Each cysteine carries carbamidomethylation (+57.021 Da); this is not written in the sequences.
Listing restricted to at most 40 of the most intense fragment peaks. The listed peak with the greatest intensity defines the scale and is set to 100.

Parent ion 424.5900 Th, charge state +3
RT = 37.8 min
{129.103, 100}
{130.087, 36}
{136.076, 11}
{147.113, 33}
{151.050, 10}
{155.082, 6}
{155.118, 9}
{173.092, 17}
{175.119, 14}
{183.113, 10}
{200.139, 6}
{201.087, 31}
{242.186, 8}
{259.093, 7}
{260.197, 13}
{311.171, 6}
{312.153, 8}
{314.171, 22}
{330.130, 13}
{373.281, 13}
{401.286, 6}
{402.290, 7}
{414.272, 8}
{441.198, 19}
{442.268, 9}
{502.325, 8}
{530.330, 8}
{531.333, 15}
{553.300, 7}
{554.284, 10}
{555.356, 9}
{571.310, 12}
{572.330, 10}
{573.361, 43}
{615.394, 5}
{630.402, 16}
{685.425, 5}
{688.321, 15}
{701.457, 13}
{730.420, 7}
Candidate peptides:
#1 KAEELKAELLK	99%
Monoisotopic mass: 1270.7497 Da; Error: -1.2 ppm; Intensity explained: 77%; Observed mass: 1270.748 Da; Residues the ladder does not order: E3-L5
Peak annotations:
147.113 → y1 +K
260.197 → y2 +L
373.281 → y3 +L
502.325 → y4 +E
573.361 → y5 +A
701.457 → y6 +K
572.330 → y10++
200.139 → b2 +KA
571.310 → b5 +EEL
129.103 → y1-H2O
130.087 → y1-NH3
242.186 → y2-H2O
555.356 → y5-H2O
183.113 → b2-NH3
311.171 → b3-H2O
312.153 → b3-NH3
441.198 → b4-NH3
553.300 → b5-H2O
554.284 → b5-NH3
173.092 → int. AE-CO
201.087 → int. AE
259.093 → int. EE
314.171 → int. AEL
330.130 → int. AEE
442.268 → int. ELKA

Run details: Organism(s): Homo sapiens. Precursors were fragmented using HCD.